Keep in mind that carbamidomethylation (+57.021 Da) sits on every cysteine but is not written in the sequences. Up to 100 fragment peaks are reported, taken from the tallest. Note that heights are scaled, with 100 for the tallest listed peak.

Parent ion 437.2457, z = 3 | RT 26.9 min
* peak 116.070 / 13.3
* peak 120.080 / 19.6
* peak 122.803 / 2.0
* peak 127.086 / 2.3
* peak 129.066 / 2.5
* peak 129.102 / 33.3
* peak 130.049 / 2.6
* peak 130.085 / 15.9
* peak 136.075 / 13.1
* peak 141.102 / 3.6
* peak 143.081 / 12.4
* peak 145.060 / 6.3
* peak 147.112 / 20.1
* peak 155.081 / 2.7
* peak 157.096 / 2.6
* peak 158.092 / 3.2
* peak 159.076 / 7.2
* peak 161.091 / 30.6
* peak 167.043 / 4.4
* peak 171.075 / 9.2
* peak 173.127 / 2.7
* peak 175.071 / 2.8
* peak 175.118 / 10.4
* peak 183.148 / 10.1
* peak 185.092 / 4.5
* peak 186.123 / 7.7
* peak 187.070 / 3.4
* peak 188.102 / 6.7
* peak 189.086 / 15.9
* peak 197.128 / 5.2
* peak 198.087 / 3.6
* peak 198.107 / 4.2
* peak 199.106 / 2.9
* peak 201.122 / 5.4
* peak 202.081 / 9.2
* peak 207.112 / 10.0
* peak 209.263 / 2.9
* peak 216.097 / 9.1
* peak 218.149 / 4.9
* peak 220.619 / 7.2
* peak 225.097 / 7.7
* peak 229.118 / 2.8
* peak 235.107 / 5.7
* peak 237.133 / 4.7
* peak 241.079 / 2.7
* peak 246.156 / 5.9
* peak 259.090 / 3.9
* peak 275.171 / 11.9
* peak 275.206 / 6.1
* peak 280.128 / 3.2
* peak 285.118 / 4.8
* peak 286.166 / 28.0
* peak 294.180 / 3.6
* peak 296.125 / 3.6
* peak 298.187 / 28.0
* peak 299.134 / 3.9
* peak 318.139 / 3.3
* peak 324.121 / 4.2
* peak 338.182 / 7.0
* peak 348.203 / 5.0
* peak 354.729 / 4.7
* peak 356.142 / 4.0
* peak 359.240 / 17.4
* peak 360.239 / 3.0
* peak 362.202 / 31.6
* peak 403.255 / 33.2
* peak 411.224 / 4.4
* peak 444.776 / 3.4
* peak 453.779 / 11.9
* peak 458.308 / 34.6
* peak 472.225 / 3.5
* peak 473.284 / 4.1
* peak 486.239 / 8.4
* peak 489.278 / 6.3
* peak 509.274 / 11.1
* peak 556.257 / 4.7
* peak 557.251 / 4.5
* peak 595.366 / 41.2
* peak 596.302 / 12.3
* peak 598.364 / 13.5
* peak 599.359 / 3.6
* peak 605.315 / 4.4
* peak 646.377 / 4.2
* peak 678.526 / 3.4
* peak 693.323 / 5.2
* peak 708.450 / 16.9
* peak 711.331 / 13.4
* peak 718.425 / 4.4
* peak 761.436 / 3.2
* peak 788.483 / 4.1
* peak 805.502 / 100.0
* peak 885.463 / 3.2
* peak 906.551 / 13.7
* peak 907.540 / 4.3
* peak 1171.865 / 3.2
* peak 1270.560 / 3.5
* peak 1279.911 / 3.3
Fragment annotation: y(1) (175.118), y(2) (246.156), y(3) (359.240), y(4) (458.308), y(5) (595.366), y(5)^2 (298.187), y(6) (708.450), y(6)^2 (354.729), y(7) (805.502), y(7)^2 (403.255), y(8) (906.551), y(8)^2 (453.779), b(2) (189.086), y(1)-17 (158.092), y(7)-17 (788.483), y(8)-18^2 (444.776), b(2)-18 (171.075), b(3)-18 (285.118), a(2) (161.091), internal NT-28 (188.102), internal NT-18 (198.087), internal TP (199.106), internal SN (202.081), internal NT (216.097), internal HV (237.133), internal PLH (348.203)
Suggested sequence: TSNTTPLHVLAR (secure, 99%)
Matched intensity: 46% | Bonds covered: 9 of 11 | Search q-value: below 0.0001 | Precursor neutral mass: 1308.715 Da | Residues whose order the peaks leave open: T1-S2, N3-T4

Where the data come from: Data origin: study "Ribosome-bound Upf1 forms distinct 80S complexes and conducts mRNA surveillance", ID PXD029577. The sample was sourced from Saccharomyces cerevisiae. Sample details: method: Orbitrap Fusion Lumos, C-terminal FLAG tag dataset. Proteolytic enzyme: trypsin.